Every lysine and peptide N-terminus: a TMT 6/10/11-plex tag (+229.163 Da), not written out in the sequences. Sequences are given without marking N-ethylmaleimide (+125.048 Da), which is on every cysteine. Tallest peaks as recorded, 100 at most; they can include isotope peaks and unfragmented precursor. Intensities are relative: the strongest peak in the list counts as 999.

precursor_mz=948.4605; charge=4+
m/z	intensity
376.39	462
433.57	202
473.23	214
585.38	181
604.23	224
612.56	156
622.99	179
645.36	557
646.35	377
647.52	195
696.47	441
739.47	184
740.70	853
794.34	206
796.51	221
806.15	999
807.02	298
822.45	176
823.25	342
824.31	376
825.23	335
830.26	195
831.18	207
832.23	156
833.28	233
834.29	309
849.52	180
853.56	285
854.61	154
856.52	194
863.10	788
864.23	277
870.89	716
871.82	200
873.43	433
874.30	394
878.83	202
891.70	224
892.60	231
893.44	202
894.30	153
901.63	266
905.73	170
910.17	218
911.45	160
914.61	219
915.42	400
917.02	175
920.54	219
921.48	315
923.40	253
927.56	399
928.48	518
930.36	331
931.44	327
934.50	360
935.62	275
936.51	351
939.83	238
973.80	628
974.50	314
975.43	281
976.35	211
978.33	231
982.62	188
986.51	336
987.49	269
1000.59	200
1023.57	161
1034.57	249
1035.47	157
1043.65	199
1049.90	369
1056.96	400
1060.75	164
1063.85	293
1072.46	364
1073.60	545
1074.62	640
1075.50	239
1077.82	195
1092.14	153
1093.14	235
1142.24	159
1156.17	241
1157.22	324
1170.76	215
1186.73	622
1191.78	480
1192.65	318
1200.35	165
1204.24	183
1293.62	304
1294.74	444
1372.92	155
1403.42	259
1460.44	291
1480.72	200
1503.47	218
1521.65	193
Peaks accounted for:
376.39 y1 +K
645.36 y4 +PDG
873.43 y5 +C
986.51 y6 +I
853.56 y13²⁺
910.17 y14²⁺ +L
1063.85 y17²⁺ +YGS
1092.14 y18²⁺ +G
1156.17 y19²⁺ +Q
1191.78 y20²⁺ +A
794.34 b5
1480.72 b12
1043.65 b18²⁺
1072.46 b19²⁺ +G
1403.42 b25²⁺
604.23 b3-H2O
934.50 b16-H2O²⁺
987.49 y6+i
What it could be:
- NYDGDVQSDSVAQGYGSLGMMTSVLICPDGK [0.90]
Elemental formula: C156[13C]8H258N38[15N]2O56S3; Theoretical neutral mass: 3789.7942 Da; Precursor error: +4.9 ppm; Matched intensity: 19%; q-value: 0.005; Protein: Isocitrate dehydrogenase [NADP] cytoplasmic (Idh1, O88844); Taxon: Mus musculus; Observed mass: 3789.813 Da; Residues whose order the peaks leave open: N1-D5, V6-V11, Y15-S17, M20-L25, P28-G30

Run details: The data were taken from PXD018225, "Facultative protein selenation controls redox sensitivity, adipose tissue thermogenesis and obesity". Sample organism: Mus musculus. Digestion: trypsin. Fragmentation was carried out by CID, with LTQ Orbitrap Velos as the instrument. Fragment m/z values are accurate only to about 0.5.